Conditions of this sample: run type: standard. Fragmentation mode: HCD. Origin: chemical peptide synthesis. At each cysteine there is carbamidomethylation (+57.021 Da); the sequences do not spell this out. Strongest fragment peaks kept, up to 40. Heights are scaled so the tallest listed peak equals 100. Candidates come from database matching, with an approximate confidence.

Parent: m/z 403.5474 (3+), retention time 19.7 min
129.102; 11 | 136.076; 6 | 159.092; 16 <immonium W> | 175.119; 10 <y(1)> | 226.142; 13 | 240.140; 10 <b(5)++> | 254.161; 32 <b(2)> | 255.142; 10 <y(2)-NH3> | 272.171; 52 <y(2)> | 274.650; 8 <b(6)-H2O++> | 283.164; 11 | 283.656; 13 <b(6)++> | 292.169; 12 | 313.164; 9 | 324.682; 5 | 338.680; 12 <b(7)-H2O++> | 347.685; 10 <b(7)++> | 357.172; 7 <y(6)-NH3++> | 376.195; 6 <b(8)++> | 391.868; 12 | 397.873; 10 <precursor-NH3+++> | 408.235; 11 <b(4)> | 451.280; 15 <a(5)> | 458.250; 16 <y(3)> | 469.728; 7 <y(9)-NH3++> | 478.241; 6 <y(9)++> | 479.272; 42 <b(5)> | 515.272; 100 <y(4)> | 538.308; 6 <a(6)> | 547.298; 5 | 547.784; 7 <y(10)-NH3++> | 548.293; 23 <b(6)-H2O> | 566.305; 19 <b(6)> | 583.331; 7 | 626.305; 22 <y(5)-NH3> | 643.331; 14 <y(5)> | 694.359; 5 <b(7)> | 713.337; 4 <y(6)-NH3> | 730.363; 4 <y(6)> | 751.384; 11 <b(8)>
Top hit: PRPGASQGWPR - 99%
Theoretical neutral mass: 1207.6210 Da; Explained intensity: 85%; Bonds covered: 8 of 10; Precursor neutral mass: 1207.620 Da; Order taken from the database: P1-R2, P3-G4